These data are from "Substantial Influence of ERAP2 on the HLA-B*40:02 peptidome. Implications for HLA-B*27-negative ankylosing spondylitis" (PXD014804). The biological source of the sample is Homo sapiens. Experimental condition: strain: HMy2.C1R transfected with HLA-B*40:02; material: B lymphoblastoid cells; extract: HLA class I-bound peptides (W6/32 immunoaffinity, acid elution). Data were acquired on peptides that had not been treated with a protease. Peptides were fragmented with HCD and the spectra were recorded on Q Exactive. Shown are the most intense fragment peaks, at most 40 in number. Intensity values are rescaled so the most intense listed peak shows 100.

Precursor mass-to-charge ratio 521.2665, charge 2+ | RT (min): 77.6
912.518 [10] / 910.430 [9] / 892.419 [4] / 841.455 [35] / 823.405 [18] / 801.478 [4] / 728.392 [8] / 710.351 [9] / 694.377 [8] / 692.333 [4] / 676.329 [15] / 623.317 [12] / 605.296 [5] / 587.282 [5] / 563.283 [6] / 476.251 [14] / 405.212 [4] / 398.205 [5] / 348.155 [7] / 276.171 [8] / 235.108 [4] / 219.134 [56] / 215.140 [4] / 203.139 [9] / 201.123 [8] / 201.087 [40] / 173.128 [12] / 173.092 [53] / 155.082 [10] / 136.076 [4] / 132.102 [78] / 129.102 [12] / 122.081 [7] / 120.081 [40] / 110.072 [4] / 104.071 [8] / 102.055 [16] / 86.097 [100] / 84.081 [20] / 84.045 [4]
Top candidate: AEFKEAFSL (confident, 99%)
Elemental formula: C49H72N10O15
Calculated monoisotopic mass: 1040.5179 Da
Precursor mass error: +0.6 ppm
Intensity explained: 76%
Protein match: Calmodulin-1 (CALM1, P0DP23)
Residues: 11-19
Taxon: Homo sapiens
Measured neutral mass: 1040.518 Da
Order taken from the database: A1-E2
Matched peaks:
- E-H2O immonium, 84.045
- K-NH3 immonium, 84.081
- L/I immonium, 86.097
- E immonium, 102.055
- F immonium, 120.081
- y1, 132.102
- a2, 173.092
- b2, 201.087
- y2-H2O, 201.123
- y2, 219.134
- FS internal, 235.108
- FK internal, 276.171
- b3, 348.155
- EFK internal, 405.212
- b4, 476.251
- b5-H2O, 587.282
- b5, 605.296
- b6, 676.329
- y6, 694.377
- b7, 823.405
- b8-H2O, 892.419
- b8, 910.430